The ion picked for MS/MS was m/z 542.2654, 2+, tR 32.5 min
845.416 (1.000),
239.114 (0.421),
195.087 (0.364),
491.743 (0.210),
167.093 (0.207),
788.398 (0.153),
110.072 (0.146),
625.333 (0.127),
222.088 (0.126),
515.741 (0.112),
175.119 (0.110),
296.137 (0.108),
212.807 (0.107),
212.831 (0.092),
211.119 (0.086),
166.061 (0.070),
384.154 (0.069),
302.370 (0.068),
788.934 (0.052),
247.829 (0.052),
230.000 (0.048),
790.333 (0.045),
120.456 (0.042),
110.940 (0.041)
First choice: THGYYVSTR
Estimated probability: 99%
Mods: none
Molecular formula: C48H70N14O15
Calculated monoisotopic mass: 1082.5145 Da
Precursor mass error: +1.6 ppm
Intensity explained: 76%
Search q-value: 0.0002
Taxon: Saccharomyces cerevisiae
Order not fixed by the main ion series: Y5-T8
Assigned peaks:
845.416 (1.000) "y7",
239.114 (0.421) "b2",
195.087 (0.364) "internal HG",
491.743 (0.210) "y8^2",
167.093 (0.207) "internal HG-CO",
788.398 (0.153) "y6",
110.072 (0.146) "imm H",
625.333 (0.127) "y5",
222.088 (0.126) "n/a",
515.741 (0.112) "n/a",
175.119 (0.110) "y1",
296.137 (0.108) "b3",
212.807 (0.107) "n/a",
212.831 (0.092) "n/a",
211.119 (0.086) "a2",
166.061 (0.070) "n/a",
384.154 (0.069) "n/a",
302.370 (0.068) "n/a",
788.934 (0.052) "n/a",
247.829 (0.052) "n/a",
230.000 (0.048) "n/a",
790.333 (0.045) "n/a",
120.456 (0.042) "n/a",
110.940 (0.041) "n/a"

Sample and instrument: The sample is from Saccharomyces cerevisiae. Sample conditions: material: isolated mitochondria; extract: digitonin-solubilised protein complexes, blue native gel slice; fraction: gel slice 113. The digestion used trypsin. Spectra were acquired on Orbitrap Exploris 480.